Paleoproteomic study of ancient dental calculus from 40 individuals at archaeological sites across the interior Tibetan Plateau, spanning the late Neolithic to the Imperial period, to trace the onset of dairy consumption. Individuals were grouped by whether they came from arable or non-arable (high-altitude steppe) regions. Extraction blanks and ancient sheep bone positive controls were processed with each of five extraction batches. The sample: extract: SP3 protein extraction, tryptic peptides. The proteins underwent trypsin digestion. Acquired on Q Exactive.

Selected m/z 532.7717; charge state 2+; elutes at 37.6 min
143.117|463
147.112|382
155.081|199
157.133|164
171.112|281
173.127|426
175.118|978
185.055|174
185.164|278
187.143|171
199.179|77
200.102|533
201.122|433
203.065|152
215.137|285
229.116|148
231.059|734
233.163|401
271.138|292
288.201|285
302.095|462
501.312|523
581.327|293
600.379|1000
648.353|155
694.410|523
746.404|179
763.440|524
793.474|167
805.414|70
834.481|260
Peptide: DDAYVNVLR (99%)
Modified residues: none; Calculated monoisotopic mass: 1063.5298 Da; Error: -0.9 ppm; Bond coverage: 6 of 8; Measured neutral mass: 1063.529 Da; Residues whose order the peaks leave open: N6-V7
Explained peaks: 175.118 = y1+; 288.201 = y2+; 501.312 = y4+; 600.379 = y5+; 763.440 = y6+; 834.481 = y7+; 231.059 = b2+; 302.095 = b3+; 203.065 = a2+